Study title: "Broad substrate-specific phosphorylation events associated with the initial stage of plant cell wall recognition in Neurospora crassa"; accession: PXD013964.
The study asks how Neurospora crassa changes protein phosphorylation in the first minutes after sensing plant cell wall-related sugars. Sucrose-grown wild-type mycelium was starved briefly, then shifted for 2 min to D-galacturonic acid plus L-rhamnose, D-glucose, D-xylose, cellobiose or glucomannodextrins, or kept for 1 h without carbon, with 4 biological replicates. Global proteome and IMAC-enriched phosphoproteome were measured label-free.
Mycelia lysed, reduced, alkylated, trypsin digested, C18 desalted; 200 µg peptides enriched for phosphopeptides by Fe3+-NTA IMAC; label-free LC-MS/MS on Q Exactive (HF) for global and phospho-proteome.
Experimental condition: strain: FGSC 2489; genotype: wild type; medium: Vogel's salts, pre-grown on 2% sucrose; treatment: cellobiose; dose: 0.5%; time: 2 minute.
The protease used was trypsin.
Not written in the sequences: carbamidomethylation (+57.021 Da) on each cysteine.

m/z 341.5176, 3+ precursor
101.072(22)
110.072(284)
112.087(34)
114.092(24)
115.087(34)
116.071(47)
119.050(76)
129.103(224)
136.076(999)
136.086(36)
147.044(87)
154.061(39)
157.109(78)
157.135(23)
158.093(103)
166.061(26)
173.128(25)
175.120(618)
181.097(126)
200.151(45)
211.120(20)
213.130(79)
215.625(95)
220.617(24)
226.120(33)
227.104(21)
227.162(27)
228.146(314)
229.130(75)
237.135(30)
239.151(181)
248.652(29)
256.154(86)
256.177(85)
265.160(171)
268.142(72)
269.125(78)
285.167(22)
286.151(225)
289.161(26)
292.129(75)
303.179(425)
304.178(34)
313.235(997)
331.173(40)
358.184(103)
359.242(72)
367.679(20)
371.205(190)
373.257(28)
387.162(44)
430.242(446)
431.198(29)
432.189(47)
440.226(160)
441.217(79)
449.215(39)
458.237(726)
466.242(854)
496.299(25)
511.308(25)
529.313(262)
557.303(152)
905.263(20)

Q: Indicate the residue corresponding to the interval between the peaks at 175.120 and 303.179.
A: Delta = 128.059; match: glutamine (Q) (residue mass 128.059).

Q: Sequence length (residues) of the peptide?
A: A total of 8 residues.

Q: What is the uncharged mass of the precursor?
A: The value is 1021.531 Da, the product of (m/z − 1.00728) and 3.

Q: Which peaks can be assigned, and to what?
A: 175.120 y1 +R; 303.179 y2 +Q; 466.242 y3 +Y; 256.177 b2 +VR; 371.205 b3 +D; 458.237 b4 +S; 557.303 b5 +V; 157.109 y1-H2O; 158.093 y1-NH3; 285.167 y2-H2O; 286.151 y2-NH3; 449.215 y3-NH3; 239.151 b2-NH3; 440.226 b4-H2O; 220.617 b4-H2O^2; 430.242 a4; 529.313 a5; 292.129 int. YQ; 101.072 immonium Q; 112.087 immonium R-NH3; 136.076 immonium Y

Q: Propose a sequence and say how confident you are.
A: VRDSVYQR
Chance of being right: 99%